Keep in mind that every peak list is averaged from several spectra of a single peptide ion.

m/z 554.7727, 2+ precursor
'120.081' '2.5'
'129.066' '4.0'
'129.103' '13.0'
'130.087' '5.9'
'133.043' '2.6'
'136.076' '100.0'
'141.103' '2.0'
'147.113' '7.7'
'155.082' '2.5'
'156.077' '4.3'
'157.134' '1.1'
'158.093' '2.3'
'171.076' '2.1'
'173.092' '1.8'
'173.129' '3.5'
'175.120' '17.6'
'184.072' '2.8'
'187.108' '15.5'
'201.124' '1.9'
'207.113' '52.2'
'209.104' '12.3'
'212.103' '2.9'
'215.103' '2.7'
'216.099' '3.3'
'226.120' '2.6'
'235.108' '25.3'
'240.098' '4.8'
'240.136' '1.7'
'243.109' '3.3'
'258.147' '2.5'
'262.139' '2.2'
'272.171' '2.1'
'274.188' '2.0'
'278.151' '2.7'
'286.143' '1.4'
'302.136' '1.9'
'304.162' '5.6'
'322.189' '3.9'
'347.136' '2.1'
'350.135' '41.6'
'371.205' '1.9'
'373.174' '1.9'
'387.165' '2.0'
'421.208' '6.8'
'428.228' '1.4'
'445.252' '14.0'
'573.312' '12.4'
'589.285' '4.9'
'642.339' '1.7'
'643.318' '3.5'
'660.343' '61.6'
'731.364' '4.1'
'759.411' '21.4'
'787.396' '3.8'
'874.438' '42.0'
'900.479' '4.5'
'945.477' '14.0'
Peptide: YADVSQGNVR, probability 0.99
Modified residues: none
Elemental formula: C46H73N15O17
Calculated mass: 1107.5309 Da
Organism: Escherichia coli
Assigned peaks: 175.120 -> y1; 274.188 -> y2; 445.252 -> y4; 573.312 -> y5; 660.343 -> y6; 759.411 -> y7; 874.438 -> y8; 945.477 -> y9; 235.108 -> b2; 350.135 -> b3; 158.093 -> y1-NH3; 371.205 -> y3-NH3; 428.228 -> y4-NH3; 643.318 -> y6-NH3; 207.113 -> a2; 187.108 -> int VS; 215.103 -> int DV; 216.099 -> int SQ; 286.143 -> int ADV; 302.136 -> int DVS; 373.174 -> int ADVS; 387.165 -> int SQGN; 136.076 -> imm. Y

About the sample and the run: Species of origin: Escherichia coli. These are HCD spectra.